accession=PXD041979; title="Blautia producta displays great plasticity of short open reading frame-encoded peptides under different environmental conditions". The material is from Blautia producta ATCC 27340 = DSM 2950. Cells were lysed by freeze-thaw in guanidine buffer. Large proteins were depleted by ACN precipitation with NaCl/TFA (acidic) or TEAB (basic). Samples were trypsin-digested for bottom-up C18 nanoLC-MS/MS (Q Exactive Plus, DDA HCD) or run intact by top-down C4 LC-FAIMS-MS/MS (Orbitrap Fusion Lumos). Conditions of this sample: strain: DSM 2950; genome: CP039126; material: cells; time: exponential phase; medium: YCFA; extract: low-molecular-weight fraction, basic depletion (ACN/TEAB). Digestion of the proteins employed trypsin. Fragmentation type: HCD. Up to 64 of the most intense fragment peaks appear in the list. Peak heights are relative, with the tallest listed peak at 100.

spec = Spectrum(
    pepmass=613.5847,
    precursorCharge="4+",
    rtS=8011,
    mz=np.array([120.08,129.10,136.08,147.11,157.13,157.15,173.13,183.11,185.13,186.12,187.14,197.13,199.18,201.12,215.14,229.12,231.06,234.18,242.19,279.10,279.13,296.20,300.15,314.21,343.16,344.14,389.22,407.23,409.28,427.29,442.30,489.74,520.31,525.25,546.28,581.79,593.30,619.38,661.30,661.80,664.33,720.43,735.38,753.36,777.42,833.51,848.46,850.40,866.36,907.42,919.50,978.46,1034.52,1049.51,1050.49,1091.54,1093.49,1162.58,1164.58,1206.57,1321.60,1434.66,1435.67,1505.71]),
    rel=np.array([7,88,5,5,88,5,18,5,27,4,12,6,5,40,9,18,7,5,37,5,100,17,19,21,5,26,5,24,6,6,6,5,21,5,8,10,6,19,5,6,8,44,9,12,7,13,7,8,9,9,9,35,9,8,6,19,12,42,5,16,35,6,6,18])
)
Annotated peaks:
m/z 279.13: y2
m/z 407.23: y3
m/z 520.31: y4
m/z 619.38: y5
m/z 720.43: y6
m/z 833.51: y7
m/z 185.13: b2
m/z 300.15: b3
m/z 777.42: b7
m/z 389.22: b7++
m/z 848.46: b8
m/z 919.50: b9
m/z 1034.52: b10
m/z 1091.54: b11
m/z 546.28: b11++
m/z 1162.58: b12
m/z 581.79: b12++
m/z 1505.71: b15
m/z 753.36: b15++
m/z 157.13: a2
m/z 173.13: internal TV-CO
m/z 183.11: internal TV-H2O
m/z 187.14: internal LT-CO
m/z 197.13: internal LT-H2O
m/z 201.12: internal TV
m/z 215.14: internal LT
m/z 229.12: internal ID
m/z 231.06: internal DD
m/z 242.19: internal LK
m/z 296.20: internal LTV-H2O
m/z 314.21: internal LTV
m/z 343.16: internal DLN
m/z 344.14: internal LDD
m/z 427.29: internal ILTV
m/z 442.30: internal TVLK
m/z 136.08: immonium Y
Matches:
1. AIDLNIHAADGALDDILTVLKPY (99%)
Mods: none | Precursor error: +1.6 ppm | Intensity explained: 69% | Bond coverage: 15 of 22 | Source protein: HPr family phosphocarrier protein (GXM18_20570, A0ABX6JC16) | Species: Blautia producta | Observed mass: 2450.310 Da | Peptide ends: one end was not made by the enzyme | Order not fixed by the main ion series: A1-I2, L4-H7, L13-D15, P22-Y23